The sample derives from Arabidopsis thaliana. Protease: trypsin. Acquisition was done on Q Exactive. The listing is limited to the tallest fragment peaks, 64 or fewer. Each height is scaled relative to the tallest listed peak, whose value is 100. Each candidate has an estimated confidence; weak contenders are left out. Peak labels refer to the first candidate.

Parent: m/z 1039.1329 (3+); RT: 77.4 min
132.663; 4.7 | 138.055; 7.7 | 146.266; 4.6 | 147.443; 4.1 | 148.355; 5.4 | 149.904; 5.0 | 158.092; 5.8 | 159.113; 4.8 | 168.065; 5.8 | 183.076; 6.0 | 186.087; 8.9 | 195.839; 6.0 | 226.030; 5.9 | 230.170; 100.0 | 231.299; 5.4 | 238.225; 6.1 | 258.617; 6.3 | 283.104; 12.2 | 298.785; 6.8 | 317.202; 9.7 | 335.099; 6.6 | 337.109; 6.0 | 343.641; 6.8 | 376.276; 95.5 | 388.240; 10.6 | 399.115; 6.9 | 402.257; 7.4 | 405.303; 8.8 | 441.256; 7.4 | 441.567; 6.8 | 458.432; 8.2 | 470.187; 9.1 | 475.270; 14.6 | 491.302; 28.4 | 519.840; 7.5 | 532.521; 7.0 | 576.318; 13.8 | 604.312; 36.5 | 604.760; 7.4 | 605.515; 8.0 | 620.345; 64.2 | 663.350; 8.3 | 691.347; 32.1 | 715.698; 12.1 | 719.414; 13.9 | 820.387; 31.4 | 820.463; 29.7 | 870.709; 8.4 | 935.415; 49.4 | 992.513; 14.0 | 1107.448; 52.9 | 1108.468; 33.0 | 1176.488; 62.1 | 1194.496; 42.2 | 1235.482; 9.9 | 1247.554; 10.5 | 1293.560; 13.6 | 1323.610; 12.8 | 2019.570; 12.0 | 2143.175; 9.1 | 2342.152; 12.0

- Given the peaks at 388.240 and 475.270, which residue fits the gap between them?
  The step is 87.030; serine (S) has residue mass 87.032 and matches it.

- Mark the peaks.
  376.276,y1
491.302,y2
620.345,y3
719.414,y4
820.463,y5
992.513,y7
1323.610,y10
317.202,b1
388.240,b2
475.270,b3
604.312,b4
691.347,b5
820.387,b6
935.415,b7
1194.496,b10
1293.560,b11
1176.488,b10-H2O
576.318,a4
663.350,a5
158.092,int. AN-CO
186.087,int. AN
230.170,cleaved tag

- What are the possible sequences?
  [TMT6plex]-SASESEDGDSVEANNASEDGDTVEDK[TMT6plex] 99%

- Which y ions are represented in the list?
  y1, y2, y3, y4, y5, y7 and y10.